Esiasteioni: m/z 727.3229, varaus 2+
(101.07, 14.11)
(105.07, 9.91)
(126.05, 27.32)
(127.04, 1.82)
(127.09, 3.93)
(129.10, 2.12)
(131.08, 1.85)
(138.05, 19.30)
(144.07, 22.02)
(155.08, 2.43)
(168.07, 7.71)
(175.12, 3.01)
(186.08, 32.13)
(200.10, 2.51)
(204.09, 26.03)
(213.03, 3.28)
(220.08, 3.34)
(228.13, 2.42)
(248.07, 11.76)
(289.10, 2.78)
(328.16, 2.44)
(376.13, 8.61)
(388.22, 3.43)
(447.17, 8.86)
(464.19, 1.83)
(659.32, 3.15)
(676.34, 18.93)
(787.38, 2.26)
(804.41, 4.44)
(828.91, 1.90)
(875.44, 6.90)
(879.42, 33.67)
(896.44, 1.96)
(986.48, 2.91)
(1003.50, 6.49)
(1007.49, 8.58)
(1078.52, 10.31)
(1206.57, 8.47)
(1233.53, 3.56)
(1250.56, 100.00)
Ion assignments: 101.07 imm. Q, 138.05 HexNAc fragment oxonium, 144.07 HexNAc fragment oxonium, 168.07 HexNAc-2H2O oxonium, 175.12 y1, 186.08 HexNAc-H2O oxonium, 200.10 QA internal, 204.09 HexNAc oxonium, 220.08 a2, 248.07 b2, 289.10 C[+57.0215]Q internal, 328.16 QAQ internal, 376.13 b3, 447.17 b4, 659.32 y6-NH3, 676.34 y6, 787.38 y7-NH3, 804.41 y7, 875.44 y8, 986.48 y9-NH3, 1003.50 y9, 1250.56 Y0
Possible sequences:
1. SC[+57.0215]QAQPTTMAR with O-linked sugar of composition HexNAc1 (+203.079 Da) (unlocalised) (very likely, 90%)
Measured neutral mass: 1452.631 Da

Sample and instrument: The digest was prepared with trypsin. The measurements were made on Orbitrap Exploris 480.